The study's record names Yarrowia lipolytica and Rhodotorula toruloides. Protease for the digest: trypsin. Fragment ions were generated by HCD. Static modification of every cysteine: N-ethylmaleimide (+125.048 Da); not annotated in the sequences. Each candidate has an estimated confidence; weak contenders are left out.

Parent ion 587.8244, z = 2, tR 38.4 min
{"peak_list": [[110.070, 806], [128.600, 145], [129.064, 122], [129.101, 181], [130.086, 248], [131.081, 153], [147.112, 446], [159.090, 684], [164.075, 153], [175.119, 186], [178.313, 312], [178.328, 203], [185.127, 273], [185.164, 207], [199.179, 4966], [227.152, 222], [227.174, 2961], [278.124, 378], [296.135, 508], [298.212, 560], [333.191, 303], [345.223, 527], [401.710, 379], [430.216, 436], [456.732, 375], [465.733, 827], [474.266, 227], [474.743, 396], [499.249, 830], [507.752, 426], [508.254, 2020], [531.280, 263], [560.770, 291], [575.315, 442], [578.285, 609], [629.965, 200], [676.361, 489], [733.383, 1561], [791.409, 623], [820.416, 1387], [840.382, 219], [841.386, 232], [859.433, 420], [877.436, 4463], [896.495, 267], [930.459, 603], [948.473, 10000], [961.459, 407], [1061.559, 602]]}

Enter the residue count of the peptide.
It contains 12 residues.

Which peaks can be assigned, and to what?
175.12 = y_1, 345.22 = y_3, 474.27 = y_4, 575.32 = y_5, 676.36 = y_6, 733.38 = y_7, 820.42 = y_8, 877.44 = y_9, 948.47 = y_10, 474.74 = y_10^2+, 1061.56 = y_11, 531.28 = y_11^2+, 227.17 = b_2, 298.21 = b_3, 401.71 = y_8-H2O^2+, 859.43 = y_9-H2O, 430.22 = y_9-H2O^2+, 930.46 = y_10-H2O, 465.73 = y_10-H2O^2+, 199.18 = a_2, 129.06 = internal AG, 185.13 = internal LA

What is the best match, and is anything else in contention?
{"LLAGSGTTEGLR": "near certain"}

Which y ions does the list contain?
y1, y3, y4, y5, y6, y7, y8, y9, y10 and y11.

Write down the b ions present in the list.
b2 and b3.

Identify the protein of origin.
HECT-type E3 ubiquitin transferase (RHTO0S_10e05402g, A0A061B5C4, Rhodotorula toruloides), residues 578 to 589; it is shared, with other genes numbering 2.

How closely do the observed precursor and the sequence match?
The theoretical value, m/z 587.8250, yields a relative error of -0.9 ppm.